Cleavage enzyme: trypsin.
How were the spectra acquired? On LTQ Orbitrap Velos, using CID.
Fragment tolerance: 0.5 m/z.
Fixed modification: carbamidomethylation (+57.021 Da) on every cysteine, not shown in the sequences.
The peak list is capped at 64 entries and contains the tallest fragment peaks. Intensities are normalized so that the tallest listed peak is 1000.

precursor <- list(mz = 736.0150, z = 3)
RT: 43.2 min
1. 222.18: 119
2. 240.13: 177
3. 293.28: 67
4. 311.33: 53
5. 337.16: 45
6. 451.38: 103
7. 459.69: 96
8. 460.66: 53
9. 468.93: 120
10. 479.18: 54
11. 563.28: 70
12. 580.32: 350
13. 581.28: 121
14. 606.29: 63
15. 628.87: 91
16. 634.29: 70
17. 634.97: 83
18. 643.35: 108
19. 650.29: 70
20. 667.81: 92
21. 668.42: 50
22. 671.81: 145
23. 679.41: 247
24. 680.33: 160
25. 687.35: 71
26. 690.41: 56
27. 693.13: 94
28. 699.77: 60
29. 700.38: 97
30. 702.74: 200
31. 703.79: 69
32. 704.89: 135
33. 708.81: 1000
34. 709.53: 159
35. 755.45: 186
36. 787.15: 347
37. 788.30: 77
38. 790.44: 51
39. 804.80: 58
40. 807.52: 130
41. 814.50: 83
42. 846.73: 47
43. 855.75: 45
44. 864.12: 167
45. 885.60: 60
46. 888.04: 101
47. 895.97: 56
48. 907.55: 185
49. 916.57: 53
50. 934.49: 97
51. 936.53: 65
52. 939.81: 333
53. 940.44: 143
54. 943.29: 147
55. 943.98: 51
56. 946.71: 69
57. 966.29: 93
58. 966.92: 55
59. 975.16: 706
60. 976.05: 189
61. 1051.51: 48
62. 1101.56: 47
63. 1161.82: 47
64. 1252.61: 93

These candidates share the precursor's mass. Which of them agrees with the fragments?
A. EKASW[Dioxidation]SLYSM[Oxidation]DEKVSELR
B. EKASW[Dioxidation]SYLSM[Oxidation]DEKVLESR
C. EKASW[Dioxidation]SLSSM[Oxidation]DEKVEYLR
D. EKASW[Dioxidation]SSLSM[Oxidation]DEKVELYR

Candidate D, EKASW[Dioxidation]SSLSM[Oxidation]DEKVELYR.

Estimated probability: 90%
Fragment ions:
| m/z | ion |
|---|---|
| 451.38 | y(3)+ |
| 580.32 | y(4)+ |
| 679.41 | y(5)+ |
| 807.52 | y(6)+ |
| 936.53 | y(7)+ |
| 468.93 | y(7)++ |
| 1051.51 | y(8)+ |
| 643.35 | y(10)++ |
| 787.15 | y(13)++ |
| 895.97 | y(14)++ |
| 939.81 | y(15)++ |
| 975.16 | y(16)++ |
| 634.29 | b(5)+ |
| 563.28 | y(4)-NH3+ |
| 240.13 | b(2)-H2O+ |
| 311.33 | b(3)-H2O+ |
| 1252.61 | b(11)-H2O+ |
| 755.45 | b(13)-H2O++ |
| 606.29 | a(5)+ |
| 581.28 | y(4)+ iso1 |